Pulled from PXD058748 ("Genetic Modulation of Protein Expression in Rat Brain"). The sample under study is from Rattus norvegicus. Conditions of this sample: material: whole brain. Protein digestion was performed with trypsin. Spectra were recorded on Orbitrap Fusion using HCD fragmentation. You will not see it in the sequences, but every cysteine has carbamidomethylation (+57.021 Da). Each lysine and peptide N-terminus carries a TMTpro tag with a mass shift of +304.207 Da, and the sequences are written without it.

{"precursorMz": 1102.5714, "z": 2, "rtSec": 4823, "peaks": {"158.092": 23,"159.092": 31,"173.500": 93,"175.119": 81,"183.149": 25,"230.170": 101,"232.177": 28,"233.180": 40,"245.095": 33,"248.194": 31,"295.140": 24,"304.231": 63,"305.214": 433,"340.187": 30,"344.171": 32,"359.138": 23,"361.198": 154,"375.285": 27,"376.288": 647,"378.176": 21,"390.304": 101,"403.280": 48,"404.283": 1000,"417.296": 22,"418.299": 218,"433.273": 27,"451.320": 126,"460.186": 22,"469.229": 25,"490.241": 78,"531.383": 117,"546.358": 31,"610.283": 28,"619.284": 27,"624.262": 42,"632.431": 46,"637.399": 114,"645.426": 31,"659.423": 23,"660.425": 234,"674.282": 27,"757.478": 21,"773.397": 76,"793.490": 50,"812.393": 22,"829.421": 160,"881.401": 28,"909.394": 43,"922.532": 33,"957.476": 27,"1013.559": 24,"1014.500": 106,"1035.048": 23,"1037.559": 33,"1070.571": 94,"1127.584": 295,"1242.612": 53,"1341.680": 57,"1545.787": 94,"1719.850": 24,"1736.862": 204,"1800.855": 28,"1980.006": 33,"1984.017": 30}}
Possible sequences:
1) VPM[Oxidation]NTVDLGQPIEEWR 99%
Elemental formula: C91[13C]7H155N23[15N]2O30S
Calculated monoisotopic mass: 2203.1268 Da
Matched intensity: 63%
Organism: Rattus norvegicus
Peak identities: 158.092 is y(1)-NH3, 159.092 is W immonium, 175.119 is y(1), 245.095 is PM[Oxidation] internal, 305.214 is intact tag, 340.187 is PIE internal, 344.171 is y(2)-NH3, 359.138 is PM[Oxidation]N internal, 361.198 is y(2), 376.288 is a(1), 404.283 is b(1), 460.186 is PM[Oxidation]NT internal, 469.229 is PIEE internal, 490.241 is y(3), 619.284 is y(4), 674.282 is PM[Oxidation]NTVD internal, 812.393 is y(6)-NH3, 829.421 is y(6), 957.476 is y(7), 1013.559 is b(7)-CH4SO, 1014.500 is y(8), 1070.571 is parent-CH4SO^2, 1127.584 is y(9), 1242.612 is y(10), 1341.680 is y(11), 1736.862 is y(15)-CH4SO, 1800.855 is y(15)